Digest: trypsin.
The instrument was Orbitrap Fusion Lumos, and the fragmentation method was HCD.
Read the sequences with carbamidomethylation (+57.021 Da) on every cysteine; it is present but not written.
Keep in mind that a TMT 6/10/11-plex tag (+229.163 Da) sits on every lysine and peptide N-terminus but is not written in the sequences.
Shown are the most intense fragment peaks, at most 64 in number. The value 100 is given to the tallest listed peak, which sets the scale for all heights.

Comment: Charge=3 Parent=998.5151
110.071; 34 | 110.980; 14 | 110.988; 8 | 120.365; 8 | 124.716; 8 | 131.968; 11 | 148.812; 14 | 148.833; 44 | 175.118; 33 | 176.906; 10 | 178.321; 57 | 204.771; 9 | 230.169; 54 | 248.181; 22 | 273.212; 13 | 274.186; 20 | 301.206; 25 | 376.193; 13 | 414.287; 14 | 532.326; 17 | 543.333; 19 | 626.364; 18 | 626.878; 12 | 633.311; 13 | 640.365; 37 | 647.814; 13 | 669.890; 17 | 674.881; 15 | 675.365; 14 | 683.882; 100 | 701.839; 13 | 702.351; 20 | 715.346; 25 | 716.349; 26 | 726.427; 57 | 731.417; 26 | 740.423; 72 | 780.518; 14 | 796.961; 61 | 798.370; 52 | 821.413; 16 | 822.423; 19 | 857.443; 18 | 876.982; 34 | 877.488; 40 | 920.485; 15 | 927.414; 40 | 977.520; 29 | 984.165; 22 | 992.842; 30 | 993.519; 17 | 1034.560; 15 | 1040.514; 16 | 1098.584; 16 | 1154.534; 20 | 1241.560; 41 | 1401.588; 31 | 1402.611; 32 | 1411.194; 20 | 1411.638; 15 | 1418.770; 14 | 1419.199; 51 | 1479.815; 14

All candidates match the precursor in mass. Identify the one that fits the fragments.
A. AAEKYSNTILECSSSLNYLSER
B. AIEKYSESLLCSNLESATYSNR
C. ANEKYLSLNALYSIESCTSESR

Which one? B, AIEKYSESLLCSNLESATYSNR. Number of matched b and y ions: 2 for A, 20 for B and 2 for C.

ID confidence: 99%
Fragment assignments: 175.118 y1, 230.169 whole tag, 273.212 a1, 301.206 b1, 376.193 y3, 414.287 b2, 532.326 b5^2, 543.333 b3, 640.365 b7^2, 674.881 b8-H2O^2, 675.365 b8-NH3^2, 683.882 b8^2, 731.417 b9-H2O^2, 740.423 b9^2, 796.961 b10^2, 798.370 y7, 876.982 b11^2, 877.488 b11^2 isotope, 920.485 b12^2, 927.414 y8, 977.520 b13^2, 992.842 parent-NH3^3, 1040.514 y9, 1098.584 b15^2, 1154.534 y10, 1241.560 y11, 1401.588 y12